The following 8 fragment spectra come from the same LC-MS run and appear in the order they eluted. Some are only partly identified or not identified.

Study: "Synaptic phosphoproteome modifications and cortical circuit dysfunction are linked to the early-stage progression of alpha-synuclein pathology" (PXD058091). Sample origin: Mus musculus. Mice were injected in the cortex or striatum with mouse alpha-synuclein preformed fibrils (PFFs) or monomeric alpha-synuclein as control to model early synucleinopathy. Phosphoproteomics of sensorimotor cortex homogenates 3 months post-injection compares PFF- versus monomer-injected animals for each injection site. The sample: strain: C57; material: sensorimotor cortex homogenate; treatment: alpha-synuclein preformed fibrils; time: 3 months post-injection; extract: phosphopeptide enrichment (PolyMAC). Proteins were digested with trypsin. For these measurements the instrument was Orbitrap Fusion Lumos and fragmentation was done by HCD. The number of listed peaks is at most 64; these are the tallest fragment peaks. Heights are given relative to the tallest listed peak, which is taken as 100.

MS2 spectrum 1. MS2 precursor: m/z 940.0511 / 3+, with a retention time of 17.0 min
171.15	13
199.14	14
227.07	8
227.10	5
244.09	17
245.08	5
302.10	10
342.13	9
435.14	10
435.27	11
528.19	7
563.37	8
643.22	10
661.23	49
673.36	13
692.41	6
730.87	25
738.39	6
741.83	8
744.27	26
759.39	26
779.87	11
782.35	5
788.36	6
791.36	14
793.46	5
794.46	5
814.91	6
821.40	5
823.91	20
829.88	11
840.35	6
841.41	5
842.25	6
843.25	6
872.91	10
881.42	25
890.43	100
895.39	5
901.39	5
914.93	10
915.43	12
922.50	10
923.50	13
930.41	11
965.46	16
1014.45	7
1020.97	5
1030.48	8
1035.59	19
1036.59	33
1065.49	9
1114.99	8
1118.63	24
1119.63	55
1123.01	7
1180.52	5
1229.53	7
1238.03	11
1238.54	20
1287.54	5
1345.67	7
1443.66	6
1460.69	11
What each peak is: -
Interpretation: unknown

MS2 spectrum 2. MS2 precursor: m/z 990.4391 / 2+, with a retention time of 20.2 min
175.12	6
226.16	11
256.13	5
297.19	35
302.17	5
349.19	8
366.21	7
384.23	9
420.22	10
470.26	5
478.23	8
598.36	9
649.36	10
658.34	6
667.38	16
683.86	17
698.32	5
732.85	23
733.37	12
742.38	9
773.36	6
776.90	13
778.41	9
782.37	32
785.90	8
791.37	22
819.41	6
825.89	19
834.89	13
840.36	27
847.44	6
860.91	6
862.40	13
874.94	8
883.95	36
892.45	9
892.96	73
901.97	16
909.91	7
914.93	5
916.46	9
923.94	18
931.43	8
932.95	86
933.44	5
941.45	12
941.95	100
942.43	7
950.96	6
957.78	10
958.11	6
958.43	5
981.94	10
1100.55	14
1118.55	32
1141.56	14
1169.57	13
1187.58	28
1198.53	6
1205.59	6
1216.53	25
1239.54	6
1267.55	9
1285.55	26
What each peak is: y(1) +R = 175.12, y(3) +SS = 349.19, y(4) +E = 478.23, b(6) = 791.37, b(6)-H2O = 773.36, prec-H3PO4(2+) = 941.45, prec-NH3(2+) = 981.94
Interpretation: ENRPFFKNSSQS(ph)ESSR
Match confidence: 0.20
Runners-up: ENRPFFKNSS(ph)QSESSR (prob. 0.15); ENRPFFKNS(ph)SQSESSR (prob. 0.15)
These differ only in where the modification sits.

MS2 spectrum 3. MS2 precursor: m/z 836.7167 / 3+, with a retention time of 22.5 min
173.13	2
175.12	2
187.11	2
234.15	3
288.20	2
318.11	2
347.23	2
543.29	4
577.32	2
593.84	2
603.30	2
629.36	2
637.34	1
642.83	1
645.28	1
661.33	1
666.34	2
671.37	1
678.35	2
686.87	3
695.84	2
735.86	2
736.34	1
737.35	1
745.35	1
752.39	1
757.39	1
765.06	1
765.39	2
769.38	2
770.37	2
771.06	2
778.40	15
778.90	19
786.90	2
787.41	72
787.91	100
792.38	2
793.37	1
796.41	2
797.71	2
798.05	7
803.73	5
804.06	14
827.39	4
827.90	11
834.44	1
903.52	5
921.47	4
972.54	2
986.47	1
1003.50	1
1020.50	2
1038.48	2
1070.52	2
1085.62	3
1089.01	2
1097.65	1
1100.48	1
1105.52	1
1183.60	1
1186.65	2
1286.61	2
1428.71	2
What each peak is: y(2) +SK = 234.15, y(5) +PPD = 543.29, y(6) +K = 671.37, y(7) +Y = 834.44, y(8) +S = 921.47, y(18)(2+) = 1020.50, y(9)-NH3 = 1003.50, y(20)-H3PO4(2+) = 1105.52, b(12)-H3PO4(2+) = 645.28, b(14)-H3PO4(2+) = 745.35, b(20)-H3PO4(2+) = 1089.01, a(2) = 173.13, prec-H3PO4(3+) = 804.06
Interpretation: SLS(ph)TDTSRQESDTVSYKPPDSK
Match confidence: 0.30
Runners-up: S(ph)LSTDTSRQESDTVSYKPPDSK (prob. 0.20); SLST(ph)DTSRQESDTVSYKPPDSK (prob. 0.15); SLSTDTSRQES(ph)DTVSYKPPDSK (prob. 0.15)
These differ only in where the modification sits.

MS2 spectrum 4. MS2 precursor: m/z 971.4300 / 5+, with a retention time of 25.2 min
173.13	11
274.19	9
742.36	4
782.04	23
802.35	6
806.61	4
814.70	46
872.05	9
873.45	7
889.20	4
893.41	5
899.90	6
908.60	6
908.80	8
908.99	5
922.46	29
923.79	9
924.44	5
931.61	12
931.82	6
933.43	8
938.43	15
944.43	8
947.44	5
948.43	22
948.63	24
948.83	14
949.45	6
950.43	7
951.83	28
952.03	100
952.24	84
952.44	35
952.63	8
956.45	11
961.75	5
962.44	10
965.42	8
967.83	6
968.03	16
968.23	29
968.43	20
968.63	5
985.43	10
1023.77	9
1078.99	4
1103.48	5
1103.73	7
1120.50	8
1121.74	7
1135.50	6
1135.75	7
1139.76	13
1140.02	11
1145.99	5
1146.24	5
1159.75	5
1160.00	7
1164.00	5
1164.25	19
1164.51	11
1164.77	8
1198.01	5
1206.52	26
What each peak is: -
Interpretation: no peptide assigned

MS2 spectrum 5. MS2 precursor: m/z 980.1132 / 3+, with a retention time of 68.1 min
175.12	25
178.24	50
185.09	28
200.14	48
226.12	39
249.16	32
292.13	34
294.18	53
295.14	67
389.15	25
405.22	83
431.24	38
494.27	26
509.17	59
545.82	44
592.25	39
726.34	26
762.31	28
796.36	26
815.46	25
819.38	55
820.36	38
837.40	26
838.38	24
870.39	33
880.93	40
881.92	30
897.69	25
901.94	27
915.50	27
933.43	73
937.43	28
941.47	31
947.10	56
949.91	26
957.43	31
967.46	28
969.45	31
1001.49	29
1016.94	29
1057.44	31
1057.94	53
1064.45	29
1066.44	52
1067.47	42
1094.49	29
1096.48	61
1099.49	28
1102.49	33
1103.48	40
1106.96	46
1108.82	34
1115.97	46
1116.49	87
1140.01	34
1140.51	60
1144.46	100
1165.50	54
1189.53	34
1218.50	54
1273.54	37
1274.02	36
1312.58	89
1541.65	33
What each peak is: -
Interpretation: no confident match

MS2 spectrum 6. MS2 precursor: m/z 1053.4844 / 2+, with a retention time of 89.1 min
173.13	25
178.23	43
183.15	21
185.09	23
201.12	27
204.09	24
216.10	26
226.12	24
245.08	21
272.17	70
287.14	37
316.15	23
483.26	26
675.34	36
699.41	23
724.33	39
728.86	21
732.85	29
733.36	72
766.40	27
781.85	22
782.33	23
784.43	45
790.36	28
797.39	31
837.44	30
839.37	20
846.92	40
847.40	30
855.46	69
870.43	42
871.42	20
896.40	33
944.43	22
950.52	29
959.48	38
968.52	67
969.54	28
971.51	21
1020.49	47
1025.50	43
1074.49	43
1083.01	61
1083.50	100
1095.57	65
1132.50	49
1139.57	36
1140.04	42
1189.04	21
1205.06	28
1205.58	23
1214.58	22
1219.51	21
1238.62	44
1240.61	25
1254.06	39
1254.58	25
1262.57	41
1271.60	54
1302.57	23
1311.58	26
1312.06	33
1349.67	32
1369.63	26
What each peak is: -
Interpretation: no peptide assigned

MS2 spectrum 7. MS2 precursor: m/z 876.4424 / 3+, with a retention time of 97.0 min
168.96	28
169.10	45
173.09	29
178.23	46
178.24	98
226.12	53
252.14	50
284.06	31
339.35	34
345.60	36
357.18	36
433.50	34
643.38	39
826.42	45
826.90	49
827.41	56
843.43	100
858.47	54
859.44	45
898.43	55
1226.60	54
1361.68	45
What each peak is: -
Interpretation: unidentified

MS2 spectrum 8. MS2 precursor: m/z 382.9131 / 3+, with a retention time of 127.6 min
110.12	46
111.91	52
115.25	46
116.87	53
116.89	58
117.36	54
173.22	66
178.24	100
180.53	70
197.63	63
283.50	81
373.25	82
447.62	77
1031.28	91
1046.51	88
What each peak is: -
Interpretation: unidentified